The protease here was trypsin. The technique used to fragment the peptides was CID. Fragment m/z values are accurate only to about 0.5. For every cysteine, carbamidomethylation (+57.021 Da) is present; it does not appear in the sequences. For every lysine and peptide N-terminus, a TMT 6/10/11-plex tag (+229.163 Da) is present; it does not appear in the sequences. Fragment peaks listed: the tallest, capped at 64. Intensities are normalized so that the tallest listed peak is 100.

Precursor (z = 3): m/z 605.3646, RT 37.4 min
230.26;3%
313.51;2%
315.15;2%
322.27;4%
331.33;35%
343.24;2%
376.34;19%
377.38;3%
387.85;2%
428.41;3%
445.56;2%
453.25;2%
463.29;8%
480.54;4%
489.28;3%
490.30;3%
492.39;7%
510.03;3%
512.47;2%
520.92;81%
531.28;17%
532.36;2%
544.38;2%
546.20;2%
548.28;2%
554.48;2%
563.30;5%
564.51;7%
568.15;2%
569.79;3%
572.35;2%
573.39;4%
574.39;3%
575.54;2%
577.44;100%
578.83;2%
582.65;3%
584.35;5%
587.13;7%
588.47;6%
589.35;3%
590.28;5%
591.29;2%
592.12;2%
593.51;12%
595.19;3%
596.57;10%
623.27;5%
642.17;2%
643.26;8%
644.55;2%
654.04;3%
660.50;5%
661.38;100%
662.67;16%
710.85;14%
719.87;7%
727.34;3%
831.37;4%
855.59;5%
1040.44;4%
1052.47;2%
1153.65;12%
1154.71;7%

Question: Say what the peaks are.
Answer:
ion	m/z
y1	376.34
y2	463.29
y4	661.38
y4^2	331.33
b3	531.28
b5	727.34
b6	855.59
b6^2	428.41
b7^2	492.39
b8^2	520.92
b9	1153.65
b9^2	577.44
b12^2	719.87
y4-H2O	643.26
b12-H2O^2	710.85
y1 M+1	377.38
b3 M+1	532.36
b9 M+1	1154.71

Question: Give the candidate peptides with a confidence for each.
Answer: {"STIPVQQGLPTSK": "very high"}

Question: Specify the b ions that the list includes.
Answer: b3, b5, b6, b7, b8, b9 and b12.

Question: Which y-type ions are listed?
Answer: y1, y2 and y4.

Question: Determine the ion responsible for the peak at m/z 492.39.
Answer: The peak at m/z 492.39 is assigned to b7^2, which represents the first 7 residues (STIPVQQ), charge 2+.

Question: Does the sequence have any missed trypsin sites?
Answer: None were missed.